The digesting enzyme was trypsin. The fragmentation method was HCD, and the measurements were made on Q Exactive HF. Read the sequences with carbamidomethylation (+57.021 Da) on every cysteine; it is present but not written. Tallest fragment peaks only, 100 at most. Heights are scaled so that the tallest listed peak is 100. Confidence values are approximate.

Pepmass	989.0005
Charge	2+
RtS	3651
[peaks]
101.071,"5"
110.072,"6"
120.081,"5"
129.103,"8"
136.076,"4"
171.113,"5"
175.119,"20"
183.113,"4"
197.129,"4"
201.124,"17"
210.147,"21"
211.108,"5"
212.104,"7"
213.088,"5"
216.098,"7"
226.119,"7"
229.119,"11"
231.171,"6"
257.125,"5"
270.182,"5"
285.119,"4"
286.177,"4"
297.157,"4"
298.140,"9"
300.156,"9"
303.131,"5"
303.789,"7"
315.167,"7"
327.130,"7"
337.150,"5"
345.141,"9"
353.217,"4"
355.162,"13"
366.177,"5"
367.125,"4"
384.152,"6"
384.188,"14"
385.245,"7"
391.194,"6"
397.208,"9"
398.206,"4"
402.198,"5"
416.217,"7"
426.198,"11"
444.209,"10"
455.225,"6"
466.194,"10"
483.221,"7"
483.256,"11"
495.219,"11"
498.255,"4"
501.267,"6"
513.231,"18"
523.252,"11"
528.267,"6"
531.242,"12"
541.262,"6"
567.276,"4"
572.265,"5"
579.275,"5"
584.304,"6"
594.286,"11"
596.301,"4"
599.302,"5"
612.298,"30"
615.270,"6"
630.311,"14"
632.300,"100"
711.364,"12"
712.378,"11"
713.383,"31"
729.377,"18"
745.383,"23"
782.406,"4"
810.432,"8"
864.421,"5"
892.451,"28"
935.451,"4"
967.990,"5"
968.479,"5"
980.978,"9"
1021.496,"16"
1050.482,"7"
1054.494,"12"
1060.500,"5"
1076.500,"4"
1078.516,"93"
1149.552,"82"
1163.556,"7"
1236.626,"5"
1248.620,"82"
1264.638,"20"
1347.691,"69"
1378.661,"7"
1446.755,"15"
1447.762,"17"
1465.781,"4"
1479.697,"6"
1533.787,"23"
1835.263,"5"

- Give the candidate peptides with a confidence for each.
  EVSGASVVVAGEFLPGSSER
Certainty: firm, 99%

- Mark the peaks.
  * 632.300 = y6
* 1078.516 = y10
* 1248.620 = y12
* 1149.552 = y11
* 1347.691 = y13
* 612.298 = b7-H2O
* 892.451 = y8
* 745.383 = y7
* 1533.787 = y15
* 175.119 = y1
* 513.231 = b6-H2O
* 729.377 = b8
* 201.124 = a2
* 1447.762 = y14 M+1
* 1021.496 = y9
* 1446.755 = y14
* 630.311 = b7
* 355.162 = b4-H2O
* 711.364 = b8-H2O
* 531.242 = b6
* 229.119 = b2
* 426.198 = b5-H2O
* 444.209 = b5
* 298.140 = b3-H2O
* 810.432 = b9-H2O
* 315.167 = internal-VSGA
* 216.098 = internal-SGA
* 416.217 = a5
* 385.245 = internal-SVVV
* 615.270 = y6-NH3
* 391.194 = y3
* 303.131 = internal-SGAS
* 211.108 = b2-H2O
* 120.081 = immonium F
* 1060.500 = y10-H2O
* 270.182 = internal-VVA
* 171.113 = internal-VA
* 286.177 = internal-SVV

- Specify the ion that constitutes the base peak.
  The identity of the m/z 632.300 peak is y6: the last 6 residues (PGSSER), charge 1+.

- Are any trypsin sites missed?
  Missed cleavages: none.